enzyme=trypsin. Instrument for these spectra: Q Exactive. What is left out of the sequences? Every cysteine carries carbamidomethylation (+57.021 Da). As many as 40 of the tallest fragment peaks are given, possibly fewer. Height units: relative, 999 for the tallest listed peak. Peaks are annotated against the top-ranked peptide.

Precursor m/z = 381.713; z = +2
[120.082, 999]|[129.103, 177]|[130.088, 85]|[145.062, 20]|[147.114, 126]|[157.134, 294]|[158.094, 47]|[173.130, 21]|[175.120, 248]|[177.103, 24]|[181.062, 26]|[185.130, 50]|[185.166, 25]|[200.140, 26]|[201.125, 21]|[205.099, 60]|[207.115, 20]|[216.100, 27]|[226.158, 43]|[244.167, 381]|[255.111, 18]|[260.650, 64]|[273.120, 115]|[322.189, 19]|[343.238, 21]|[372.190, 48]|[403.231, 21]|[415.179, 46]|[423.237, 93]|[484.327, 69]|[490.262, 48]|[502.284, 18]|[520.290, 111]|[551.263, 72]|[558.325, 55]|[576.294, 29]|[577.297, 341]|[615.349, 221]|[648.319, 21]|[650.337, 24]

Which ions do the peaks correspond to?
y1 (147.11) | y2 (244.17) | y3 (343.24) | y5 (558.33) | y6 (615.35) | b2 (205.10) | y1-H2O (129.10) | y1-NH3 (130.09) | y2-H2O (226.16) | a2 (177.10) | int GS (145.06) | int SQ (216.10) | int GSQ-H2O (255.11) | int GSQ (273.12) | int GSQV (372.19) | imm(F) (120.08)

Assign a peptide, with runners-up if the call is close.
1) FGSQVPK (prob. 95%)

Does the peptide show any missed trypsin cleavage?
The peptide contains none.

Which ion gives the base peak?
m/z 120.082, ion imm(F), the immonium ion of phenylalanine.

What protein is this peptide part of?
Protein transport protein SEC23 A (SEC23A, Q84WV4), residues 670 to 676 (other genes whose proteins hold it: 3).

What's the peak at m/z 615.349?
Ion: y6. m/z: 615.349. Corresponds to the last 6 residues (GSQVPK), charge 1+.